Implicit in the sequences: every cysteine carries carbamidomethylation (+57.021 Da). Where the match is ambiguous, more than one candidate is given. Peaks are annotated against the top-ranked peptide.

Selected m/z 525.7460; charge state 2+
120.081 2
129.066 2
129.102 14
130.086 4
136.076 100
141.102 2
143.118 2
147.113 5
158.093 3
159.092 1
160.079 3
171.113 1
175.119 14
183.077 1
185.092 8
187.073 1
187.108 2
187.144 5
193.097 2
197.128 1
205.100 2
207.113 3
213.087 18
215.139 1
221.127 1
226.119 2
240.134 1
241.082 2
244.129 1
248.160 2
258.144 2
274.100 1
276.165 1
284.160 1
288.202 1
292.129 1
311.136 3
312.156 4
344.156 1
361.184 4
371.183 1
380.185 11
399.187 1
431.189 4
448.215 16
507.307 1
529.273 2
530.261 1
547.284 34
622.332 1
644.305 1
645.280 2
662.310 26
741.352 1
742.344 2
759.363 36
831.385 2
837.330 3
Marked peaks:
* 129.07 = b2+
* 136.08 = imm. Y
* 158.09 = y1-NH3+
* 175.12 = y1+
* 185.09 = int PD-CO
* 187.07 = int GE
* 187.11 = int VS
* 213.09 = int PD
* 226.12 = int VSG-H2O
* 244.13 = int VSG
* 292.13 = b3+
* 312.16 = int PDV
* 344.16 = y3-NH3+
* 361.18 = y3+
* 371.18 = y7-H2O++
* 380.19 = y7++
* 399.19 = int PDVS
* 431.19 = y4-NH3+
* 448.22 = y4+
* 529.27 = y5-H2O+
* 530.26 = y5-NH3+
* 547.28 = y5+
* 644.31 = y6-H2O+
* 645.28 = y6-NH3+
* 662.31 = y6+
* 741.35 = y7-H2O+
* 742.34 = y7-NH3+
* 759.36 = y7+
Likeliest peptide: AGYPDVSGER (near certain)
Formula: C44H67N13O17
Mass error: -0.3 ppm
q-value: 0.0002
Observed mass: 1049.477 Da
Order not fixed by the main ion series: A1-G2, G8-E9

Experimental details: The digestion used trypsin. What were the spectra measured on? Q Exactive.